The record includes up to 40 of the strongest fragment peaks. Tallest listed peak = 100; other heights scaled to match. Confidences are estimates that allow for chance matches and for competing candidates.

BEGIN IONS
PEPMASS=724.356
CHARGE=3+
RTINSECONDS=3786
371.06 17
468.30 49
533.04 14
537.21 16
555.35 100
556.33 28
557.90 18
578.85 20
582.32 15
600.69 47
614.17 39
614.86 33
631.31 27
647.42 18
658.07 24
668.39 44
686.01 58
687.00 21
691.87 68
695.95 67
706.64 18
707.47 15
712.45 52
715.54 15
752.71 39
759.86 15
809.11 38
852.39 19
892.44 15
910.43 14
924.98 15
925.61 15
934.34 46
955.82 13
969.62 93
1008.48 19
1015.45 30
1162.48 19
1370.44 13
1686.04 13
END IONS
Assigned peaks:
- 468.30: y4
- 533.04: b10-H3PO4^2+
- 537.21: y5-H2O
- 555.35: y5
- 556.33: y5 M+1
- 578.85: y10^2+
- 614.17: b17-H3PO4^3+
- 631.31: b11^2+
- 668.39: y6
- 686.01: y12^2+
- 691.87: prec-H3PO4^3+
- 695.95: b12^2+
- 752.71: b13^2+
- 759.86: b14-H3PO4^2+
- 809.11: b14^2+
- 852.39: b15^2+
- 910.43: y8
- 924.98: y17-H3PO4^2+
- 925.61: y16^2+
- 969.62: b17^2+
- 1008.48: y18-H2O^2+
- 1015.45: b9
- 1162.48: b10
Proposed sequence: HSPS[Phospho]ALQDVFVELLSPHSK (tentative); else HS[Phospho]PSALQDVFVELLSPHSK (tentative)
Species: Mus musculus | Precursor neutral mass: 2170.046 Da

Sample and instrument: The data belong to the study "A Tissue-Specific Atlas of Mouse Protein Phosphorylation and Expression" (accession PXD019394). Derived from Mus musculus. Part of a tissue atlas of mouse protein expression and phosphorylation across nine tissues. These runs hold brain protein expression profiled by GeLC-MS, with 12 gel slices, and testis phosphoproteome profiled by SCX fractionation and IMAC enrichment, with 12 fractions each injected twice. Sample conditions: run type: fraction series; material: testis; extract: phosphopeptides, SCX-IMAC enrichment; fraction: 11. Protease used: trypsin. Setup: LTQ Orbitrap, CID. Fragment m/z values are accurate only to about 0.5.